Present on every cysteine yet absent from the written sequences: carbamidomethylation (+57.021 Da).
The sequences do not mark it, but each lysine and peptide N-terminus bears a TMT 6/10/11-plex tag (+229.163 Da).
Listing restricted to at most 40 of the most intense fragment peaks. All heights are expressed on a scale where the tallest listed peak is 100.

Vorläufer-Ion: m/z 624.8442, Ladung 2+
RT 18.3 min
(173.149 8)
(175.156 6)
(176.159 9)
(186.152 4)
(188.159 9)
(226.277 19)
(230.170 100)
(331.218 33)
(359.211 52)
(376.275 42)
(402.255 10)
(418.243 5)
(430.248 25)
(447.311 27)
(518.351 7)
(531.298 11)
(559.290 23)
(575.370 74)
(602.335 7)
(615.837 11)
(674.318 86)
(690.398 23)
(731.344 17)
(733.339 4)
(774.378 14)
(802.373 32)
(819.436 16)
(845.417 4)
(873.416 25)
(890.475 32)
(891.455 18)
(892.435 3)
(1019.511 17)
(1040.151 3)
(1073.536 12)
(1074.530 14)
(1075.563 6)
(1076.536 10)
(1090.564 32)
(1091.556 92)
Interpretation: EAEDGAAK
P(correct): 0.99
PTMs: only the fixed ones
Precursor error: -2.0 ppm
Intensity explained: 70%
Bonds covered: 7 of 7
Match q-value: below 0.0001
Protein's organism: Homo sapiens
Precursor neutral mass: 1247.674 Da
Residues the ladder does not order: none
Fragment assignments: 230.170 whole tag; 674.318 b4; 575.370 y4; 359.211 b1; 376.275 y1; 331.218 a1; 890.475 y7; 802.373 b6; 447.311 y2; 430.248 b2; 873.416 b7; 690.398 y5; 559.290 b3; 731.344 b5; 819.436 y6; 774.378 a6; 615.837 parent-H2O++; 531.298 a3; 402.255 a2; 518.351 y3; 845.417 a7

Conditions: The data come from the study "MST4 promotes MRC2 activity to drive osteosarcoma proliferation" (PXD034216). In terms of species, the sample is from Homo sapiens. Sample conditions: strain: SaOS-2; material: osteosarcoma cells; tmt mix: MST4 overexpression and empty vector control, three replicates each. Protease for the digest: trypsin. Tandem mass spectra were obtained on Orbitrap Fusion by means of HCD fragmentation.